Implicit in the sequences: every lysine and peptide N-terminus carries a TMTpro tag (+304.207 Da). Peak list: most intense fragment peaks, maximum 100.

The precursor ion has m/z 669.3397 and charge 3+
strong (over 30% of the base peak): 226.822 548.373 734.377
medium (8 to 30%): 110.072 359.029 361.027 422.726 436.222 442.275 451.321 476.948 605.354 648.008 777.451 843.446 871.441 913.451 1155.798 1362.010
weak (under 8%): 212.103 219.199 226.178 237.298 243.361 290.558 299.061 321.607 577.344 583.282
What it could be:
#1 HYEHPNM(ox)DNPK - 0.99
Mods: oxidation on M7
Monoisotopic mass: 2004.9973 Da
Cleavages seen: 6 of 10
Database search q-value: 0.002
Protein: 2-oxoadipate dioxygenase/decarboxylase (Bd2420, Q6MKH3)
Protein positions: 82-92
Protein's organism: Bdellovibrio bacteriovorus
Measured neutral mass: 2004.997 Da
Residues whose order the peaks leave open: Y2-E3, P5-M7, D8-N9
Fragment annotation: {"110.07": "Imm-H", "436.22": "b4^2", "442.28": "b1", "451.32": "y1", "548.37": "y2", "577.34": "a2", "648.01": "prec-CH4SO^3", "734.38": "b3", "777.45": "y4", "843.45": "a4", "871.44": "b4"}

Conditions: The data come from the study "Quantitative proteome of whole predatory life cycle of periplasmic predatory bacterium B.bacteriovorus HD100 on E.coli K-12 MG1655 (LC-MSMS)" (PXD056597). Sample species: Bdellovibrio bacteriovorus HD100. Cell pellets boiled in SDS/DTT, SP3 cleanup, trypsin digestion, TMTpro 18-plex labelling with pooled reference, high-pH reversed-phase prefractionation into 9 pools, nano-LC C18 DDA on Orbitrap with HCD. The sample: strain: HD100 and K-12 MG1655; material: cell pellet; genotype: wild type; medium: Ca/HEPES buffer. The digesting enzyme was trypsin. Spectra from Orbitrap Fusion Lumos.